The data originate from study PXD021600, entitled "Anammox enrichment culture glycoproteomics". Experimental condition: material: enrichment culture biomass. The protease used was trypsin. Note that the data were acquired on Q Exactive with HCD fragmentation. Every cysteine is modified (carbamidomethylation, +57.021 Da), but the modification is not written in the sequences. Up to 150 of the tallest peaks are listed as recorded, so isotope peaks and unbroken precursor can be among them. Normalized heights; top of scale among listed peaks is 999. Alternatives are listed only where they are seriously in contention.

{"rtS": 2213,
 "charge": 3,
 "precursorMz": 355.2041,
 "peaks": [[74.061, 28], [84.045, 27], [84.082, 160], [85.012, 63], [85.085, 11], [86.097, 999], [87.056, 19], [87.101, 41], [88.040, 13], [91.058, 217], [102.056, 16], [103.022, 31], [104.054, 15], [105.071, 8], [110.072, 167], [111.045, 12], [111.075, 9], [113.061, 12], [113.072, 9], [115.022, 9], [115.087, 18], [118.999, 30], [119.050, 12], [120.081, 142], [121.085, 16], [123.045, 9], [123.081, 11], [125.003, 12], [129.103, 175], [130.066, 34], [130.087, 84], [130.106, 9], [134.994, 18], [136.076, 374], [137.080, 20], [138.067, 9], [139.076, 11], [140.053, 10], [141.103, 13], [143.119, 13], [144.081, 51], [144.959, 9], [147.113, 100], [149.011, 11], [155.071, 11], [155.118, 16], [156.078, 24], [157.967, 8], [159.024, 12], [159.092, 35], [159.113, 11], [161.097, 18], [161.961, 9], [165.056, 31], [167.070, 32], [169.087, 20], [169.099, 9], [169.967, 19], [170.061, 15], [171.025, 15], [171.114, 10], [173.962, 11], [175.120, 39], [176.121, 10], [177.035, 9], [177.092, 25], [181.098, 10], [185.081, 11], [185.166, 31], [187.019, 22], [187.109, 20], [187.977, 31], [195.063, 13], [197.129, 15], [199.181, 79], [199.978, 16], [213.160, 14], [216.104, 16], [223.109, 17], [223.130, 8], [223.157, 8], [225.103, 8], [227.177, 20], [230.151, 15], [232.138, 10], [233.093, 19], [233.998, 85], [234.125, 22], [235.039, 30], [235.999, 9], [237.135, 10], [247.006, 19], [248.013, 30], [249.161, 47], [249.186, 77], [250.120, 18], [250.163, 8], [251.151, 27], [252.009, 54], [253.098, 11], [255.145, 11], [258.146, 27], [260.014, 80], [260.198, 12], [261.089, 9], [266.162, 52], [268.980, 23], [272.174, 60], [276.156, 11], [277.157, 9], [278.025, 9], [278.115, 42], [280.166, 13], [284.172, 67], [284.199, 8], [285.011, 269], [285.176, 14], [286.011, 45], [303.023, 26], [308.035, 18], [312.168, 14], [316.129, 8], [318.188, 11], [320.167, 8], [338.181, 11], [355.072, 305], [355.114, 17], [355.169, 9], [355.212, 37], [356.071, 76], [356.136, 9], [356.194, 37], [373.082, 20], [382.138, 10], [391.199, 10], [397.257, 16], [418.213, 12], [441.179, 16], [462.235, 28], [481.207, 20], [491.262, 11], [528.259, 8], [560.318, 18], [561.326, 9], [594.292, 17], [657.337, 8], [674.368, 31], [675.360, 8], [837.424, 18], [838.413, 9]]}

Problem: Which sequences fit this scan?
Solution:
1. IIYNYLHK (high)

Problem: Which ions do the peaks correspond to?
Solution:
147.113: y1
74.061: y1^2+
284.172: y2
397.257: y3
560.318: y4
674.368: y5
837.424: y6
227.177: b2
129.103: y1-H2O
130.087: y1-NH3
266.162: y2-H2O
657.337: y5-NH3
199.181: a2
223.157: int. LH-CO
249.161: int. IY-CO
250.120: int. YN-CO
251.151: int. LH
277.157: int. IY
278.115: int. YN
391.199: int. IYN
441.179: int. YNY
528.259: int. NYLH
84.082: imm(K-NH3)
86.097: imm(L/I)
87.056: imm(N)
110.072: imm(H)
136.076: imm(Y)
85.085: imm(K-NH3) 13C
87.101: imm(L/I) 13C
111.075: imm(H) 13C
130.106: y1-H2O 13C
137.080: imm(Y) 13C
250.163: int. IY-CO 13C
285.176: y2 13C
561.326: y4 13C

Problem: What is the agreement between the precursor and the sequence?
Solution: The error is +4.0 ppm relative to the theoretical m/z of 355.2027.

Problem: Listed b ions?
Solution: b2.

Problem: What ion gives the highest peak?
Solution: The identity of the m/z 86.097 peak is imm(L/I): the immonium ion of leucine or isoleucine.

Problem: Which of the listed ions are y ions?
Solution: y1, y2, y3, y4, y5 and y6.